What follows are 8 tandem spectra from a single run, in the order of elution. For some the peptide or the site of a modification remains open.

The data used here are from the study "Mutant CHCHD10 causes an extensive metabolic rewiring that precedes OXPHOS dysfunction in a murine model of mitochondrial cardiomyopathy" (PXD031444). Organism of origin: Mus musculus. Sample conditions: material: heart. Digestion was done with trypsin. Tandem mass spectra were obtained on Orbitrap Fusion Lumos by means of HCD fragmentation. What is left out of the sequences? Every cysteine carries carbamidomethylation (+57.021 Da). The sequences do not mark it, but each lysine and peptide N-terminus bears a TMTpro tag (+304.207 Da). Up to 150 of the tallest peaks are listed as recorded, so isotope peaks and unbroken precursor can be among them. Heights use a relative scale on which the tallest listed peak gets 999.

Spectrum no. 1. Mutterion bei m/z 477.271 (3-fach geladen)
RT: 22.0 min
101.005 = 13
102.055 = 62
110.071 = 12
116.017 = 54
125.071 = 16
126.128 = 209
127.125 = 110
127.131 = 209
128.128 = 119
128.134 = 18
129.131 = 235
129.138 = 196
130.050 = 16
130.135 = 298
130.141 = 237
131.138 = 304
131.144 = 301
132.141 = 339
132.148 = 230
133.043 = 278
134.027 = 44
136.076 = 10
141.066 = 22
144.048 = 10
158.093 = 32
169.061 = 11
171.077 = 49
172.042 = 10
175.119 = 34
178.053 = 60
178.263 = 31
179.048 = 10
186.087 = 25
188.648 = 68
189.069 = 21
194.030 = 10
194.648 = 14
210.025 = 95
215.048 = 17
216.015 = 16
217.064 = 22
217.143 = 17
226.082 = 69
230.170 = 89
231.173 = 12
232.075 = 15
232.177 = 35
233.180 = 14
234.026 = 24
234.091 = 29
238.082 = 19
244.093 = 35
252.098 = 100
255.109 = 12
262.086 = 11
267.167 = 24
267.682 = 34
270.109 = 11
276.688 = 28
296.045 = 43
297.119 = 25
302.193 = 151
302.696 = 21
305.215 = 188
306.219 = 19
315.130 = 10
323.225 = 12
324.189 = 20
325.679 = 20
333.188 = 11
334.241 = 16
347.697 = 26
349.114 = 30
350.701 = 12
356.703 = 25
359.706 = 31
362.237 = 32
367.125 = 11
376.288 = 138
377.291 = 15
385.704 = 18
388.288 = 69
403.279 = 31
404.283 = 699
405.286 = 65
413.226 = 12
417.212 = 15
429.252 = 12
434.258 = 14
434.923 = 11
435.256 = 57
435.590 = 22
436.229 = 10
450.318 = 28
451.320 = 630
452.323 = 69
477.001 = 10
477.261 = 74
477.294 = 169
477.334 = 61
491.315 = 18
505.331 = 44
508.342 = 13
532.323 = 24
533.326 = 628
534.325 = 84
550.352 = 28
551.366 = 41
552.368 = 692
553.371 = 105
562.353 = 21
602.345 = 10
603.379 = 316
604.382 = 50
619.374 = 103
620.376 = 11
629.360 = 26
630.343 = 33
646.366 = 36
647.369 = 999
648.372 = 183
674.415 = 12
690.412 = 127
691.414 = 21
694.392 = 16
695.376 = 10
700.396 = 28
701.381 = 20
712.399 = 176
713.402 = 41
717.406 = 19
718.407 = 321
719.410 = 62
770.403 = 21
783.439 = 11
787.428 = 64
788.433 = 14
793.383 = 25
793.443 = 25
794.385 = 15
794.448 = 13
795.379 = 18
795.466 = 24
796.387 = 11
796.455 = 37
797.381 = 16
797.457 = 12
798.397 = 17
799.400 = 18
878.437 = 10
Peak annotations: 451.32 y1, 552.37 y2, 276.69 y2 2+, 712.40 y3, 356.70 y3 2+, 783.44 y4, 404.28 b1, 533.33 b2, 647.37 b3, 718.41 b4, 878.44 b5, 267.68 y2-H2O 2+, 694.39 y3-H2O, 695.38 y3-NH3, 347.70 y3-H2O 2+, 629.36 b3-H2O, 630.34 b3-NH3, 700.40 b4-H2O, 701.38 b4-NH3, 376.29 a1, 505.33 a2, 619.37 a3, 690.41 a4, 158.09 int(NA-CO), 186.09 int(NA), 226.08 int(EN-H2O), 232.08 int(AC), 234.09 int(CT-CO), 244.09 int(EN), 262.09 int(CT), 297.12 int(ENA-H2O), 315.13 int(ENA), 102.06 imm E, 133.04 imm C(cam), 305.22 whole tag, 126.13 reporter ion, 127.13 reporter ion, 127.13 reporter ion, 128.13 reporter ion, 128.13 reporter ion, 129.13 reporter ion, 129.14 reporter ion, 130.14 reporter ion, 130.14 reporter ion, 131.14 reporter ion, 131.14 reporter ion, 132.14 reporter ion, 132.15 reporter ion, 306.22 whole tag isotope, 377.29 a1 isotope, 405.29 b1 isotope, 452.32 y1 isotope, 534.33 b2 isotope, 553.37 y2 isotope, 620.38 a3 isotope, 648.37 b3 isotope, 691.41 a4 isotope, 713.40 y3 isotope, 719.41 b4 isotope
Top hit: VENACTK, 99%

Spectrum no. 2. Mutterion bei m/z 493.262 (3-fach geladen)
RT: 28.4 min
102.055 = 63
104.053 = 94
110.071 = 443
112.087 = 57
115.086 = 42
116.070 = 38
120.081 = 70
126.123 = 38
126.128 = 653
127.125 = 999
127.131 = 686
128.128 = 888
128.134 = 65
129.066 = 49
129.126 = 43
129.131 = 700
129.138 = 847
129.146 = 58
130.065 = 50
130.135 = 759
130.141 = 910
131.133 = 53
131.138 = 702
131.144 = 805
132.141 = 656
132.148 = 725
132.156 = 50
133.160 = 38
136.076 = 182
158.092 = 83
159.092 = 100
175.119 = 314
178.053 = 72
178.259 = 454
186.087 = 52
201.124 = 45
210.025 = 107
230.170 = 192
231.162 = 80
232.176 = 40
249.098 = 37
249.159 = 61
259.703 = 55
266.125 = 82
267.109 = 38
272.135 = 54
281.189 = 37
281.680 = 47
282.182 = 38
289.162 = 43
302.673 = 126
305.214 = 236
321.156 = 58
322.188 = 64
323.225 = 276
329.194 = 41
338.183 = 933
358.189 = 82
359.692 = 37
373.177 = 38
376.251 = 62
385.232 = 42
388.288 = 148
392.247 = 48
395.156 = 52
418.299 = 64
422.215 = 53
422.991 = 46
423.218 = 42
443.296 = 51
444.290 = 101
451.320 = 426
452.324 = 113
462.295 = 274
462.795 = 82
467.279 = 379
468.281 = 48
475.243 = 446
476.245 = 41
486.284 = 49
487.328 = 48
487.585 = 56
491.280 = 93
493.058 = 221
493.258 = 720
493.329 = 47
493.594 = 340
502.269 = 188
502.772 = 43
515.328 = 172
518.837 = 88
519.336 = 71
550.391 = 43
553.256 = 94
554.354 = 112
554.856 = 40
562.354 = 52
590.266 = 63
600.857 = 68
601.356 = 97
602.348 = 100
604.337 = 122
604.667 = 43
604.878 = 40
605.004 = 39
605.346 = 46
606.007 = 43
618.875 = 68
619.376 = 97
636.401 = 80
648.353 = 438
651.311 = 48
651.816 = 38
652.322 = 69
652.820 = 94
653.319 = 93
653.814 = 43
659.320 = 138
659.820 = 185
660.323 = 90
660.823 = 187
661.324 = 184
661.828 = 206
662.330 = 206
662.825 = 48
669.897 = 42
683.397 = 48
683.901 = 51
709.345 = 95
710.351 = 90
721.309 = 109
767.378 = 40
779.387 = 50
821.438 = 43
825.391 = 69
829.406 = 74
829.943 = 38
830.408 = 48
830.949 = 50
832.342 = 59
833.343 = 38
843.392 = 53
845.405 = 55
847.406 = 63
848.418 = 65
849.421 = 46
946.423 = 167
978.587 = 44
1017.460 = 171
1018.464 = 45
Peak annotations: 175.12 y1, 289.16 y2, 475.24 y3, 590.27 y4, 721.31 y5, 946.42 y7, 1017.46 y8, 231.16 b1 2+, 502.27 b6 2+, 158.09 y1-NH3, 272.14 y2-NH3, 832.34 y6-NH3, 515.33 b2-NH3, 487.59 parent-NH3 3+, 493.26 parent 3+, 104.05 imm M, 112.09 imm R-NH3, 159.09 imm W, 305.21 whole tag, 126.12 reporter ion, 126.13 reporter ion, 127.13 reporter ion, 127.13 reporter ion, 128.13 reporter ion, 128.13 reporter ion, 129.13 reporter ion, 129.13 reporter ion, 129.14 reporter ion, 130.14 reporter ion, 130.14 reporter ion, 131.13 reporter ion, 131.14 reporter ion, 131.14 reporter ion, 132.14 reporter ion, 132.15 reporter ion, 476.25 y3 isotope, 493.59 parent 3+ isotope, 502.77 b6 2+ isotope, 833.34 y6-NH3 isotope, 1018.46 y8 isotope
Top hit: RAPQMDWNR, 99%

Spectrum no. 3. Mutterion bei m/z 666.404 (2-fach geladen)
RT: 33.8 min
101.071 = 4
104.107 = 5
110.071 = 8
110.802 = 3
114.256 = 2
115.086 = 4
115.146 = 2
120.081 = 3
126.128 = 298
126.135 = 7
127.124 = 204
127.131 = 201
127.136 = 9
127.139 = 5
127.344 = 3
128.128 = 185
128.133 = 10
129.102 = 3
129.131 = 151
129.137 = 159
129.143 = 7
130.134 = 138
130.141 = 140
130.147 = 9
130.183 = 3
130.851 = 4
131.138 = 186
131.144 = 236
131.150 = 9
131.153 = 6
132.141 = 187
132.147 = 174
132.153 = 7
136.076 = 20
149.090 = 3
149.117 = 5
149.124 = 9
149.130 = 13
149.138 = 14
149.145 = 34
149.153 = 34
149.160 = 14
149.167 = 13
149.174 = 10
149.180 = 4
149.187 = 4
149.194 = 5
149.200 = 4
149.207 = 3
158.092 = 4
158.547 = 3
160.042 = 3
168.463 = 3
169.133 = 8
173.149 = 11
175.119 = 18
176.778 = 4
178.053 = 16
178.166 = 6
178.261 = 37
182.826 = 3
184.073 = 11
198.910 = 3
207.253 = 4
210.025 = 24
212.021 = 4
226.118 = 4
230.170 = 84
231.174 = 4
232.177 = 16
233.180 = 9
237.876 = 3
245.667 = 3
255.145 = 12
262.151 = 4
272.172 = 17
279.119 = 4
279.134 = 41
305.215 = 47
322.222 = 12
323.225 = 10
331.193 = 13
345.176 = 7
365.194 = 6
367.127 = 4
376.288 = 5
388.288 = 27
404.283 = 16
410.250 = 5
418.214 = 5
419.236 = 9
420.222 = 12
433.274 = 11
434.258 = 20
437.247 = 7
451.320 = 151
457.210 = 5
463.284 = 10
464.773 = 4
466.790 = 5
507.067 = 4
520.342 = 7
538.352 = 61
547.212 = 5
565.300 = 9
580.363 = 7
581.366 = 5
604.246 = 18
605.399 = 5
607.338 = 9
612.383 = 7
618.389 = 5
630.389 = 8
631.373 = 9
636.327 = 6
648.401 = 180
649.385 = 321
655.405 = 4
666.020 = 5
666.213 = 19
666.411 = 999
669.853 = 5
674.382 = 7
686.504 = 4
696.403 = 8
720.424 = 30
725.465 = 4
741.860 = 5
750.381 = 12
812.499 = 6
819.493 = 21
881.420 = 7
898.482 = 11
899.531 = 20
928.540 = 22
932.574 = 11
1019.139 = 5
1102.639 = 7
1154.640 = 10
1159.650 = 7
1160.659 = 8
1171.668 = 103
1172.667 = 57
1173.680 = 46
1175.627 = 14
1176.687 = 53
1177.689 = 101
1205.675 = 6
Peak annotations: 175.12 y1, 272.17 y2, 612.38 y5, 725.47 y6, 812.50 y7, 899.53 y8, 433.27 b1, 607.34 b3, 720.42 b4, 819.49 b5, 932.57 b6, 158.09 y1-NH3, 255.15 y2-NH3, 101.07 imm Q, 305.22 whole tag, 126.13 reporter ion, 126.14 reporter ion, 127.12 reporter ion, 127.13 reporter ion, 127.14 reporter ion, 127.14 reporter ion, 128.13 reporter ion, 128.13 reporter ion, 129.13 reporter ion, 129.14 reporter ion, 129.14 reporter ion, 130.13 reporter ion, 130.14 reporter ion, 130.15 reporter ion, 131.14 reporter ion, 131.14 reporter ion, 131.15 reporter ion, 132.14 reporter ion, 132.15 reporter ion, 132.15 reporter ion
Top hit: QSSIVIQPR, 90%

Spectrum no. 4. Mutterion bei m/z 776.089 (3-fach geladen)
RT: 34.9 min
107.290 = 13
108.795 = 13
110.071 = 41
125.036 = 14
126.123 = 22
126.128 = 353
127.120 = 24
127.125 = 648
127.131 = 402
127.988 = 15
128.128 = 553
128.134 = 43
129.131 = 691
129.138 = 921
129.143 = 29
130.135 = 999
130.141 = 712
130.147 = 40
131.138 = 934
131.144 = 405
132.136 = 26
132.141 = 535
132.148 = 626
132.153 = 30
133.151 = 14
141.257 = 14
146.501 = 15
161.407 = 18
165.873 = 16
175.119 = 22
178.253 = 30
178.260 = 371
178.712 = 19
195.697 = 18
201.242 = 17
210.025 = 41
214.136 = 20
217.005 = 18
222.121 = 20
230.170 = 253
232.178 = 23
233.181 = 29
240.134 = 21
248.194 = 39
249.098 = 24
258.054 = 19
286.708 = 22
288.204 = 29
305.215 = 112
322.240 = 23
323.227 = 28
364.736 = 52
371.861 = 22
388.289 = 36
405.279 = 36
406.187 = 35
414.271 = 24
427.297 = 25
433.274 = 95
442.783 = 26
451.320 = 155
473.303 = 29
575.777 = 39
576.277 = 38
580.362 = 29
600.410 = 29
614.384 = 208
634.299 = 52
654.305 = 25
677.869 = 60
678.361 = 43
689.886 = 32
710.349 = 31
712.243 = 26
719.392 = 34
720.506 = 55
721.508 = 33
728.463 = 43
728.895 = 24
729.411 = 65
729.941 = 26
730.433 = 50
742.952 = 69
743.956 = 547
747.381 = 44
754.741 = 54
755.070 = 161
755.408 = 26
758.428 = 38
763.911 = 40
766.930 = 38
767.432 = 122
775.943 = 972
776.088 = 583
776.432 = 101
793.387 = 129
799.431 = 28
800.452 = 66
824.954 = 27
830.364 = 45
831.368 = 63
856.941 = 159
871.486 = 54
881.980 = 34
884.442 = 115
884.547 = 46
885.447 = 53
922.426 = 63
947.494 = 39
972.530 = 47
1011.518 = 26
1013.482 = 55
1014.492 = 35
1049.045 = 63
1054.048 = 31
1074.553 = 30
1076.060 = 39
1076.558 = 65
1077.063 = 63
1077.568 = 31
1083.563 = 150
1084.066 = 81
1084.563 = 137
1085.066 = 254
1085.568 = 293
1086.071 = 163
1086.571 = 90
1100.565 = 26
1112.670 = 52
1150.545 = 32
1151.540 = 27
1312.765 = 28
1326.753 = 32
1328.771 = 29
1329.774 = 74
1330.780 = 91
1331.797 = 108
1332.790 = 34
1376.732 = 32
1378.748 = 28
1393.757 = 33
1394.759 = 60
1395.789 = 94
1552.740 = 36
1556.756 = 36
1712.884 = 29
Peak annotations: 451.32 y1, 614.38 y2, 729.41 y3, 800.45 y4, 871.49 y5, 972.53 y6, 824.95 y9 2+, 881.98 y10 2+, 947.49 y11 2+, 433.27 b1, 678.36 b3, 793.39 b4, 922.43 b5, 677.87 b6 2+, 763.91 b8 2+, 799.43 b9 2+, 1712.88 b10, 856.94 b10 2+, 758.43 y8-H2O 2+, 719.39 b7-H2O 2+, 405.28 a1, 776.09 parent 3+, 305.22 whole tag, 126.12 reporter ion, 126.13 reporter ion, 127.12 reporter ion, 127.13 reporter ion, 127.13 reporter ion, 128.13 reporter ion, 128.13 reporter ion, 129.13 reporter ion, 129.14 reporter ion, 129.14 reporter ion, 130.14 reporter ion, 130.14 reporter ion, 130.15 reporter ion, 131.14 reporter ion, 131.14 reporter ion, 132.14 reporter ion, 132.14 reporter ion, 132.15 reporter ion, 132.15 reporter ion, 133.15 reporter ion
Top hit: QMNDEKTAADYK, 99%

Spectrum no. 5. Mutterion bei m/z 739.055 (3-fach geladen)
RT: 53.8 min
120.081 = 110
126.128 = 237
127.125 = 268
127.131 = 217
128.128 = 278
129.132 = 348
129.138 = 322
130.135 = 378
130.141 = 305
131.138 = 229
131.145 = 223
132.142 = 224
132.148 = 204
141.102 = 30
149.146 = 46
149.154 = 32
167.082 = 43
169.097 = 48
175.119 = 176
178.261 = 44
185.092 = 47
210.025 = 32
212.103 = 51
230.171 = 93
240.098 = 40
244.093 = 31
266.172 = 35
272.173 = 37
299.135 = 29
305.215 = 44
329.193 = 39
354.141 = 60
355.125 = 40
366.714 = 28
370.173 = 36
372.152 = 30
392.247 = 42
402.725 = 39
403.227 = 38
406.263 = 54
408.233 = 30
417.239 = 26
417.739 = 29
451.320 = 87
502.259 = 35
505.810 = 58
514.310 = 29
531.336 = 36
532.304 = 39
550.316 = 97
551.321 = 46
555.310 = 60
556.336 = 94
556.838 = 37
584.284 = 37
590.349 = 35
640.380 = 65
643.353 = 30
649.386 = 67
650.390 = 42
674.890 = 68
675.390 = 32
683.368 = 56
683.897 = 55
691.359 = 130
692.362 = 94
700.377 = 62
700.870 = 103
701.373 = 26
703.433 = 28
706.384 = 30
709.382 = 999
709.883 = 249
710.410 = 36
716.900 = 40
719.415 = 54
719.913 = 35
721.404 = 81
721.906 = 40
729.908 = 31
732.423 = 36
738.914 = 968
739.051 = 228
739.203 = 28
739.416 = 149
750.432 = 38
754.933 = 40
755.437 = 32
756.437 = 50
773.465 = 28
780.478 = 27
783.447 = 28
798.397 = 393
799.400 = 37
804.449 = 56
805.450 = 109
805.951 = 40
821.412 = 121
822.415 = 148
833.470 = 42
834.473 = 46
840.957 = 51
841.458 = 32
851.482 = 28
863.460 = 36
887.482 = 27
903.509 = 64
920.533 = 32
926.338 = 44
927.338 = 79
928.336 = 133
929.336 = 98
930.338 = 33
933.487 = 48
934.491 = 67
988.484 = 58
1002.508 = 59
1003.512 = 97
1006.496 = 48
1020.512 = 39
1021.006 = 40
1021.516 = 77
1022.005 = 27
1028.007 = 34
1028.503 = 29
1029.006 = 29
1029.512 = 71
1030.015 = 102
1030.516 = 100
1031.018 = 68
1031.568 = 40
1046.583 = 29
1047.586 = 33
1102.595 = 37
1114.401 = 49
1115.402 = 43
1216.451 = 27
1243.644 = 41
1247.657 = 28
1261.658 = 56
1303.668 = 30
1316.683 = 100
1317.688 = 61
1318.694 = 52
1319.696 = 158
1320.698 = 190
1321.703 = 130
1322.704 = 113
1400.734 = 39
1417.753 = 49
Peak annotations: 175.12 y1, 531.34 y4, 266.17 y4 2+, 773.47 y6, 920.53 y7, 1320.70 y11, 1417.75 y12, 709.38 y12 2+, 392.25 b1, 555.31 b2, 683.37 b3, 798.40 b4, 514.31 y4-NH3, 643.35 y5-NH3, 756.44 y6-NH3, 903.51 y7-NH3, 1031.57 y8-NH3, 1102.60 y9-NH3, 1303.67 y11-NH3, 1400.73 y12-NH3, 700.38 y12-H2O 2+, 700.87 y12-NH3 2+, 822.42 y14-NH3 2+, 739.05 parent 3+, 299.14 int(PSN), 370.17 int(PSNA), 120.08 imm F, 305.22 whole tag, 126.13 reporter ion, 127.13 reporter ion, 127.13 reporter ion, 128.13 reporter ion, 129.13 reporter ion, 129.14 reporter ion, 130.14 reporter ion, 130.14 reporter ion, 131.14 reporter ion, 131.15 reporter ion, 132.14 reporter ion, 132.15 reporter ion, 701.37 y12-NH3 2+ isotope, 709.88 y12 2+ isotope, 799.40 b4 isotope, 1321.70 y11 isotope, 1322.70 y11 2nd isotope
Top hit: SYQDPSNAQFLESIRR, 99%

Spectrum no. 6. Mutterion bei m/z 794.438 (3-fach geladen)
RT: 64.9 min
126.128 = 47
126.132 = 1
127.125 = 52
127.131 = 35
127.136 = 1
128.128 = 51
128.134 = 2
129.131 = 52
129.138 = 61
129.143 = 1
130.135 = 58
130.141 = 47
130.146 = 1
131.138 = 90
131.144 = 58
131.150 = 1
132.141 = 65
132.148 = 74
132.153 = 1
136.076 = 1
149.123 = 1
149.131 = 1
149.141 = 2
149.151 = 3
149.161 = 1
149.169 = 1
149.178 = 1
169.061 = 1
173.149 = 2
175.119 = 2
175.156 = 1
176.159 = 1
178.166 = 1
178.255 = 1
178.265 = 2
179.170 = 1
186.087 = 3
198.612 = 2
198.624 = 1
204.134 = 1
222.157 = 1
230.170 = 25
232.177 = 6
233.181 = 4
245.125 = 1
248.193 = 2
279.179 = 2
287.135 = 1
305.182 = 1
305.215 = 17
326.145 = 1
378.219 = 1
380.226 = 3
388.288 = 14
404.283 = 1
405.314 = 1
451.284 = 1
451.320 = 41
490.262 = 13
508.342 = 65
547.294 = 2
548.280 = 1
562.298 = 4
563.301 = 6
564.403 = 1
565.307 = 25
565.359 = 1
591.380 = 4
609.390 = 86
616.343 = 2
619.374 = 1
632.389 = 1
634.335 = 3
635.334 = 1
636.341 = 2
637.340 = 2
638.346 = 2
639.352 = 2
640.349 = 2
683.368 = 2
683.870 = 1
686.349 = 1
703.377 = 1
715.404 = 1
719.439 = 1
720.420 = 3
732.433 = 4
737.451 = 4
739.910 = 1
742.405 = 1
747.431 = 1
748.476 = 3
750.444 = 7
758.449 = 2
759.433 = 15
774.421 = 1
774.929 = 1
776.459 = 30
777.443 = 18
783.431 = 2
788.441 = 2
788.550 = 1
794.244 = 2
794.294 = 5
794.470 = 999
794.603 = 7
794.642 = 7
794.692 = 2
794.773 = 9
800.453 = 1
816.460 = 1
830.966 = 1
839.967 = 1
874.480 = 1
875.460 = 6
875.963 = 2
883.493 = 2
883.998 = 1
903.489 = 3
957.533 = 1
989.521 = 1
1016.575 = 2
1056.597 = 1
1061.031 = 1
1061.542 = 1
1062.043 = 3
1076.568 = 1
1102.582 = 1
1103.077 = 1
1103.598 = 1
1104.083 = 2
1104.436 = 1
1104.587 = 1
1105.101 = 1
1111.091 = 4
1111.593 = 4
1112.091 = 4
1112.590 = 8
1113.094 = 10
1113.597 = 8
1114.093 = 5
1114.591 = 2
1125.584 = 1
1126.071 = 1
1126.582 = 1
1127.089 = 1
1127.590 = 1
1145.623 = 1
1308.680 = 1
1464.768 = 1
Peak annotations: 175.12 y1, 616.34 y6, 703.38 y7, 816.46 y8, 903.49 y9, 1016.58 y10, 1145.62 y11, 1308.68 y12, 1464.77 y14, 875.46 y16 2+, 989.52 y18 2+, 404.28 b1, 632.39 b3, 683.37 b9 2+, 739.91 b10 2+, 783.43 b11 2+, 839.97 b12 2+, 883.49 b13 2+, 1104.08 b18 2+, 245.13 y2-NH3, 686.35 y7-NH3, 957.53 b6-NH3, 1056.60 b7-NH3, 774.42 b11-H2O 2+, 830.97 b12-H2O 2+, 874.48 b13-H2O 2+, 788.44 parent-H2O 3+, 136.08 imm Y, 305.22 whole tag, 126.13 reporter ion, 126.13 reporter ion, 127.13 reporter ion, 127.13 reporter ion, 127.14 reporter ion, 128.13 reporter ion, 128.13 reporter ion, 129.13 reporter ion, 129.14 reporter ion, 129.14 reporter ion, 130.14 reporter ion, 130.14 reporter ion, 130.15 reporter ion, 131.14 reporter ion, 131.14 reporter ion, 131.15 reporter ion, 132.14 reporter ion, 132.15 reporter ion, 132.15 reporter ion, 683.87 b9 2+ isotope, 774.93 b11-H2O 2+ isotope, 875.96 y16 2+ isotope, 884.00 b13 2+ isotope, 1104.59 b18 2+ isotope
Top hit: VIDREGVYEISLSPTGVSR, 90%

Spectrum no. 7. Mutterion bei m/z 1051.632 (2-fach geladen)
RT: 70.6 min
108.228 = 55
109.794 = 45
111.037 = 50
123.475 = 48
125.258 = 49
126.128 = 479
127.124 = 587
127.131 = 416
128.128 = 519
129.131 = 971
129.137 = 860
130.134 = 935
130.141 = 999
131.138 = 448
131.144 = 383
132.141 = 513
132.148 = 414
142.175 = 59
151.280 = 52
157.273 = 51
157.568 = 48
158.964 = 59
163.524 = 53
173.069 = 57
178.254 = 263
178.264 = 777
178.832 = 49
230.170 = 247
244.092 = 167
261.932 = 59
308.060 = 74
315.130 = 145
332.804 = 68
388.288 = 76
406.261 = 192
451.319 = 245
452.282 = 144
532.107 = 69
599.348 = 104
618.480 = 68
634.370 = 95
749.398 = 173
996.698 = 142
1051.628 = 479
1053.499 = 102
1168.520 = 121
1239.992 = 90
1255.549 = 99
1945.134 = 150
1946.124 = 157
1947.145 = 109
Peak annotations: 451.32 y1, 996.70 y3, 406.26 b1, 634.37 b3, 749.40 b4, 1051.63 parent 2+, 126.13 reporter ion, 127.12 reporter ion, 127.13 reporter ion, 128.13 reporter ion, 129.13 reporter ion, 129.14 reporter ion, 130.13 reporter ion, 130.14 reporter ion, 131.14 reporter ion, 131.14 reporter ion, 132.14 reporter ion, 132.15 reporter ion
Top hit: TIDDLEDKLK, 98%

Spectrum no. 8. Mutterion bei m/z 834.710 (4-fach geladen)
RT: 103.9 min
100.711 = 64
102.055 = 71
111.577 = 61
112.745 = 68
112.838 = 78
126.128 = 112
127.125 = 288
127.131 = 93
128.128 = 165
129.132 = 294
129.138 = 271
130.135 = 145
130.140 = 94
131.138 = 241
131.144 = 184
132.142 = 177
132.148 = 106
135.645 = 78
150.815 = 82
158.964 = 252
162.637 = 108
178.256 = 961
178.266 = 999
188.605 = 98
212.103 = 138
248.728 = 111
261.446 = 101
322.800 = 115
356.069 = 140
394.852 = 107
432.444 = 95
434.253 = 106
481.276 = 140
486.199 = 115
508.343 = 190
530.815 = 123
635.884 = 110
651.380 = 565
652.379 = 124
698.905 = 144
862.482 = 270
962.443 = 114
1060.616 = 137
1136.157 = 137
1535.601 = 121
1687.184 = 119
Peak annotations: 508.34 y2, 635.88 y6 2+, 651.38 b4, 862.48 b6, 1060.62 b8, 102.06 imm E, 126.13 reporter ion, 127.13 reporter ion, 127.13 reporter ion, 128.13 reporter ion, 129.13 reporter ion, 129.14 reporter ion, 130.14 reporter ion, 130.14 reporter ion, 131.14 reporter ion, 131.14 reporter ion, 132.14 reporter ion, 132.15 reporter ion, 652.38 b4 isotope
Top hit: AFGAPNVVEDEIDQYLSKQDGK, 60%